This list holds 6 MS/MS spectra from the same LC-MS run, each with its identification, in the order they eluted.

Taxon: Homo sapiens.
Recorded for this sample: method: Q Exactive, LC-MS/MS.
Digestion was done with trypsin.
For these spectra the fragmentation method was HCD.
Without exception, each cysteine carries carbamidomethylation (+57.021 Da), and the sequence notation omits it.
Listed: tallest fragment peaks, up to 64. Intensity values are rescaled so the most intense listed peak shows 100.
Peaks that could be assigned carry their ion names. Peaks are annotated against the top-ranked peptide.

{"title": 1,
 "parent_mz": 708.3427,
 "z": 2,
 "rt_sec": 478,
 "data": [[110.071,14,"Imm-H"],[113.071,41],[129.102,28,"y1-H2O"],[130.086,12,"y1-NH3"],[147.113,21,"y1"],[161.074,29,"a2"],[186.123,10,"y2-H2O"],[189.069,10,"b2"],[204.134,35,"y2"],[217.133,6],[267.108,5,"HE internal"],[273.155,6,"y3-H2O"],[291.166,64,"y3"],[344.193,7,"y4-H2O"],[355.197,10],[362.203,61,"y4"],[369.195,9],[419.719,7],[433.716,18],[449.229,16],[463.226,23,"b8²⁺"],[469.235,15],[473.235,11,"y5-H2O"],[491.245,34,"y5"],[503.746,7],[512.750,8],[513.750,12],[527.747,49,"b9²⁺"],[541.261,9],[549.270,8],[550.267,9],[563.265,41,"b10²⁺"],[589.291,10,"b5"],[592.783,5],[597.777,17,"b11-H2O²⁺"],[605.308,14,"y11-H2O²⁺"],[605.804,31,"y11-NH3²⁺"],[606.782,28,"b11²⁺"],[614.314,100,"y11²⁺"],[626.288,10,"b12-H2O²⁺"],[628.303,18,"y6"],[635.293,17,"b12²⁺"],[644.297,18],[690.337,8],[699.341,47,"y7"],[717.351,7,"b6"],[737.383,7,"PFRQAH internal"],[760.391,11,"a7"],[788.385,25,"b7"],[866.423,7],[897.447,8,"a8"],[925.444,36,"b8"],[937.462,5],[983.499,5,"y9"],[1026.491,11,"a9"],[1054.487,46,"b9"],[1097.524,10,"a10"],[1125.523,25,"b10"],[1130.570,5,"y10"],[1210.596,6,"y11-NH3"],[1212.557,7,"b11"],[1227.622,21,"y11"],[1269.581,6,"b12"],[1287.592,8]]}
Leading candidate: GMPFRQAHEASGK
Match confidence: 99%
Organism: Homo sapiens

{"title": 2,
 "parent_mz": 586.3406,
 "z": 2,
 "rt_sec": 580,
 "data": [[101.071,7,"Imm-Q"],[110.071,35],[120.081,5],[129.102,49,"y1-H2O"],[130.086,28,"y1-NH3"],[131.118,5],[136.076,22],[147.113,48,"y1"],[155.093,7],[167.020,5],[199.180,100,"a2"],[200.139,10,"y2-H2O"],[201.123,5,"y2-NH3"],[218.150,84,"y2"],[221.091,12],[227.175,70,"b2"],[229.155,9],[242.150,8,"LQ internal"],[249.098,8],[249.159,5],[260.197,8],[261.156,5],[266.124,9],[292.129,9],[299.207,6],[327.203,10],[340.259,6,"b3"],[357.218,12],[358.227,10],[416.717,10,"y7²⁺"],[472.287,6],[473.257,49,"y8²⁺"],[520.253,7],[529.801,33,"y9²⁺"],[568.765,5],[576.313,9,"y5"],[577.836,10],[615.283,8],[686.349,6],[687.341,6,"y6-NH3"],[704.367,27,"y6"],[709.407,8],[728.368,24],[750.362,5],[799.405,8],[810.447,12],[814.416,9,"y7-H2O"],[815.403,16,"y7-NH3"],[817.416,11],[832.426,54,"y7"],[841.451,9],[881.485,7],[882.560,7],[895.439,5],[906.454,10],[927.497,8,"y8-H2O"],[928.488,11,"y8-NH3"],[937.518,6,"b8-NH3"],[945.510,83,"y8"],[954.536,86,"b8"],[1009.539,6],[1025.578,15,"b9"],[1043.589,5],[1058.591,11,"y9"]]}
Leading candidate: LLLQQRSDAK
Match confidence: 99%
Organism: Homo sapiens

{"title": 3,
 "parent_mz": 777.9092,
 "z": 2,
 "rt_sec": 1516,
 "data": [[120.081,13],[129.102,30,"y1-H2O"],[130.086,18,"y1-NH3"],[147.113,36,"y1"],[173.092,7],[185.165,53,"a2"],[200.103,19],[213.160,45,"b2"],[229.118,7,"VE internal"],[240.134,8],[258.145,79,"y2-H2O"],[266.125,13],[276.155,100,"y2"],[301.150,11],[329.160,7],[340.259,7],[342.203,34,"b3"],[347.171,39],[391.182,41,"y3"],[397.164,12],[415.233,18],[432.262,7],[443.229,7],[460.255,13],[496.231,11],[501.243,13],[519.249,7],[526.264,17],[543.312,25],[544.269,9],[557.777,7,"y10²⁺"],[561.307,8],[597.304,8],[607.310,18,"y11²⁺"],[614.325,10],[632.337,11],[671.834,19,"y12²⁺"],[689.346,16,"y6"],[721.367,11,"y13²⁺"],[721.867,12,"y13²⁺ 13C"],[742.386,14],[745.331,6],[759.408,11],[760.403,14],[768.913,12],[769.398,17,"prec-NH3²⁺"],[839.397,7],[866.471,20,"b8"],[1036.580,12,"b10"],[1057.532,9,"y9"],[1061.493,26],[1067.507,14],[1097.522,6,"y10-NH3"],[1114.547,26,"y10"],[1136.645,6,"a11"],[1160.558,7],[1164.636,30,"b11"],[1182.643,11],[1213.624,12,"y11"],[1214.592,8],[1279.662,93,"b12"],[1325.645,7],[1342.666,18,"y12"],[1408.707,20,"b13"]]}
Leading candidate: IVEVGPRDGLQN[+0.9840]EK
Match confidence: 99%

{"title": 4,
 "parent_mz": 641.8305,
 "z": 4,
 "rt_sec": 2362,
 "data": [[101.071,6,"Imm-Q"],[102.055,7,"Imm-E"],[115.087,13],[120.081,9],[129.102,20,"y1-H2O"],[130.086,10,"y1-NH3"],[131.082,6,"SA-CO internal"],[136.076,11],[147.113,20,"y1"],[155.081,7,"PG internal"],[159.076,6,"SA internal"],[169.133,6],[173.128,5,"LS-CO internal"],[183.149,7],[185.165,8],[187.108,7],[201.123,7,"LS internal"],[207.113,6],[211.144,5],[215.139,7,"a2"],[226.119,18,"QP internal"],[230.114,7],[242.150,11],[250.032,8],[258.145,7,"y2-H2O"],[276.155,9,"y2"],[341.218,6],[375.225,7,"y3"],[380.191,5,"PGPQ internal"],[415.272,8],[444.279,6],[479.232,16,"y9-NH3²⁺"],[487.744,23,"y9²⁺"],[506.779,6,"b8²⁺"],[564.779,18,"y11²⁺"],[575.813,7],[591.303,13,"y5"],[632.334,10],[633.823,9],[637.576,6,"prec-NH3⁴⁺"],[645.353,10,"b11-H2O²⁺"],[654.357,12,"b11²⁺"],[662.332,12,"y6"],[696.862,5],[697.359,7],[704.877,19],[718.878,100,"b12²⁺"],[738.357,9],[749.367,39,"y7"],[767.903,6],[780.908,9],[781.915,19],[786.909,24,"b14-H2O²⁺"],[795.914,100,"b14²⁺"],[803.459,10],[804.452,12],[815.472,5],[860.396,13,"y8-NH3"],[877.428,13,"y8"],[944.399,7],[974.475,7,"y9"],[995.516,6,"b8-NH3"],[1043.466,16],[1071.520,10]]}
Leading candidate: LELSRREQPPTEPGPQSASEVEK
Match confidence: 99%
Organism: Homo sapiens

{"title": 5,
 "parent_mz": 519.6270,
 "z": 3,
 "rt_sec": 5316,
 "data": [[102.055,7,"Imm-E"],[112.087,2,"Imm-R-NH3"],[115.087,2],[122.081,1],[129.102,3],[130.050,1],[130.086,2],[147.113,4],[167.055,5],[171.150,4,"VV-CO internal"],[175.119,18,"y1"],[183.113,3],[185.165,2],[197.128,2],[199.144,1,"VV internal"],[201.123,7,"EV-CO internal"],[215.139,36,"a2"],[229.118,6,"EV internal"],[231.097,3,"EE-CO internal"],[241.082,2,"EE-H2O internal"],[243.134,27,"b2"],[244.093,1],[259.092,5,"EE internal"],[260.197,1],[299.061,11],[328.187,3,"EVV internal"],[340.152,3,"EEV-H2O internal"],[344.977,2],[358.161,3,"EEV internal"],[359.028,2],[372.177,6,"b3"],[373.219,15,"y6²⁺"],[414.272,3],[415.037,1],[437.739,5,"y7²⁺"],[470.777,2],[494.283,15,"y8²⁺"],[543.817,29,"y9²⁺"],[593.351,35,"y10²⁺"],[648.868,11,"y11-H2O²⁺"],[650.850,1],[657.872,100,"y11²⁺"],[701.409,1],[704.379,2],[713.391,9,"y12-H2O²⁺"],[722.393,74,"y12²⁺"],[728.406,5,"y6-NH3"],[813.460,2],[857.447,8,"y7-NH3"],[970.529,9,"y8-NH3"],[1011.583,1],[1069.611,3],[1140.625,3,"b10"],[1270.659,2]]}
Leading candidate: IEEVVLEARTIER
Match confidence: 99%
Organism: Homo sapiens

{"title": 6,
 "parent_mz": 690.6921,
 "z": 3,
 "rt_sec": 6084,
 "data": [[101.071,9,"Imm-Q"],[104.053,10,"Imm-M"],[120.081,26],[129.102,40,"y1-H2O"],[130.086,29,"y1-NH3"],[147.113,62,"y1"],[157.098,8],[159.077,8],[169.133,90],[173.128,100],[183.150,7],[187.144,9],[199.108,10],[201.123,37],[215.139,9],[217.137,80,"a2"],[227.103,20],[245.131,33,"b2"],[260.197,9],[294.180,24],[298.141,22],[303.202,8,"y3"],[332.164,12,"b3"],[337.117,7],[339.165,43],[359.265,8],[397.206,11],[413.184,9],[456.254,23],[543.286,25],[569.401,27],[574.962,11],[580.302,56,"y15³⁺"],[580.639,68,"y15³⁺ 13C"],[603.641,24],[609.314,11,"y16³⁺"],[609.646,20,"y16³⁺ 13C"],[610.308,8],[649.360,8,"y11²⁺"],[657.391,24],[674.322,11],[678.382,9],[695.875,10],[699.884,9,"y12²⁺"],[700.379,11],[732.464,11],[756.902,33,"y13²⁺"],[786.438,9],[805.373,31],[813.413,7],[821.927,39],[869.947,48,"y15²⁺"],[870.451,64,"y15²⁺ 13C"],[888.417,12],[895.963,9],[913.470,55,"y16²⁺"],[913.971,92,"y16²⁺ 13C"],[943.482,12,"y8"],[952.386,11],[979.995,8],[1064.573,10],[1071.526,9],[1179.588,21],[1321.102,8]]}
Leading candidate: LMSPENTLLQPREEEGVK
Match confidence: 99%
Organism: Homo sapiens